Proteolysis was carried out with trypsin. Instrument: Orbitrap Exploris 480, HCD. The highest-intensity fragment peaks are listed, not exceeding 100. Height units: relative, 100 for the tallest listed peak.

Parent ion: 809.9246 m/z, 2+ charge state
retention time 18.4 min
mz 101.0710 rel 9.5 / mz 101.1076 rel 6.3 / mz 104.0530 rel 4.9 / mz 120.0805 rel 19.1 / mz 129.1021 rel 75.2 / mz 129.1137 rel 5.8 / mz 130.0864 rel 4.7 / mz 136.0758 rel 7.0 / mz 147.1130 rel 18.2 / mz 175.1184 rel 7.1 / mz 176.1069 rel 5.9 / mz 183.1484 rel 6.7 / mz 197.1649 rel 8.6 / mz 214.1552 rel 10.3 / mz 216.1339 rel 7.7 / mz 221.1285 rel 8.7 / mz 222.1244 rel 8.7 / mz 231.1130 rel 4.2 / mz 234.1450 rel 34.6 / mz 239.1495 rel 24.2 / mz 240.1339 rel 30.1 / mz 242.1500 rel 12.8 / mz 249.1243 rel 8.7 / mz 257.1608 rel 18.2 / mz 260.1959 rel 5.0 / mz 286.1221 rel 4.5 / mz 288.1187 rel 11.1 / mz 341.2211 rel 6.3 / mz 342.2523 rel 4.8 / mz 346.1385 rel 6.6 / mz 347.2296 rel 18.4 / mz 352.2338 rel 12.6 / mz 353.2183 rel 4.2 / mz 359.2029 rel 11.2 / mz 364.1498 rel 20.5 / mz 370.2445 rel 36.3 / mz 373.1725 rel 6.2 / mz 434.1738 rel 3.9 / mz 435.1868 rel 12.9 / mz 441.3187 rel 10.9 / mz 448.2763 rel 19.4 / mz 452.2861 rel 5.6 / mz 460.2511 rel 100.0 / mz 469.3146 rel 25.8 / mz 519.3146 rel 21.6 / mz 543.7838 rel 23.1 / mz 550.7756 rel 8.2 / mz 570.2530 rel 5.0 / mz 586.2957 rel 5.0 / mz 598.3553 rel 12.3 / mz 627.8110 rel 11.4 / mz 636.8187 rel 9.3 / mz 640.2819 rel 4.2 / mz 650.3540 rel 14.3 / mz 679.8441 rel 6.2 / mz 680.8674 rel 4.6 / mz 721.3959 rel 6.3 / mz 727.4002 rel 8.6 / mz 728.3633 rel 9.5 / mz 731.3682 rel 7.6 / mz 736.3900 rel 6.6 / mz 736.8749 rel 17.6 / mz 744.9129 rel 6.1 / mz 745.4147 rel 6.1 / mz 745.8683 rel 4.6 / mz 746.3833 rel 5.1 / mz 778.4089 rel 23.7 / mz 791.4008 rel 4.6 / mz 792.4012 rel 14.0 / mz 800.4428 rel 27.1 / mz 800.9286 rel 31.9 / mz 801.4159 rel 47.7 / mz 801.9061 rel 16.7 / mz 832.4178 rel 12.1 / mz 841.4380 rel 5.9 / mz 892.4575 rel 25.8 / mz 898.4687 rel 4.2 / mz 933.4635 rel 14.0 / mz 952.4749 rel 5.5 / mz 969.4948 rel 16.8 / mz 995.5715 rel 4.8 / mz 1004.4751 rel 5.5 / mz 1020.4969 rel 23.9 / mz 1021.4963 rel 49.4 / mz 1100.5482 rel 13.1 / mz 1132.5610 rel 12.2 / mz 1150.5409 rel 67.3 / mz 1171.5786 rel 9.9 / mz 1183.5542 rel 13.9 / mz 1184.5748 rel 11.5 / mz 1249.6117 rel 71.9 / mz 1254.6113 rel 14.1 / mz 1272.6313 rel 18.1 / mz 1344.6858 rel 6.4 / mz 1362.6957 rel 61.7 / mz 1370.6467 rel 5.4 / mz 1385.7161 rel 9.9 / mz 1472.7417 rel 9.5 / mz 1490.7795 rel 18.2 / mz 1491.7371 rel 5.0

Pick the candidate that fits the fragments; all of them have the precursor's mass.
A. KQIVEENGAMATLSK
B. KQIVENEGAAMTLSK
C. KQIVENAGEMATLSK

Best fit: A
b and y ions matched: 30 for A, 27 for B and 26 for C.

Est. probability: 99%
Ions assigned: 147.1130 is y1, 234.1450 is y2, 347.2296 is y3, 448.2763 is y4, 519.3146 is y5, 650.3540 is y6, 721.3959 is y7, 778.4089 is y8, 892.4575 is y9, 1021.4963 is y10, 1150.5409 is y11, 1249.6117 is y12, 1362.6957 is y13, 257.1608 is b2, 370.2445 is b3, 469.3146 is b4, 598.3553 is b5, 727.4002 is b6, 841.4380 is b7, 898.4687 is b8, 969.4948 is b9, 1100.5482 is b10, 550.7756 is b10++, 1171.5786 is b11, 586.2957 is b11++, 1272.6313 is b12, 636.8187 is b12++, 1385.7161 is b13, 1472.7417 is b14, 736.8749 is b14++, 129.1021 is y1-H2O, 130.0864 is y1-NH3, 216.1339 is y2-H2O, 1004.4751 is y10-NH3, 1344.6858 is y13-H2O, 239.1495 is b2-H2O, 240.1339 is b2-NH3, 352.2338 is b3-H2O, 353.2183 is b3-NH3, 452.2861 is b4-NH3, 952.4749 is b9-NH3, 1254.6113 is b12-H2O, 627.8110 is b12-H2O++, 728.3633 is b14-NH3++, 101.1076 is a1, 342.2523 is a3, 441.3187 is a4, 800.9286 is precursor-H2O++, 801.4159 is precursor-NH3++, 214.1552 is internal QI-CO, 242.1500 is internal QI, 341.2211 is internal QIV, 101.0710 is imm. Q, 104.0530 is imm. M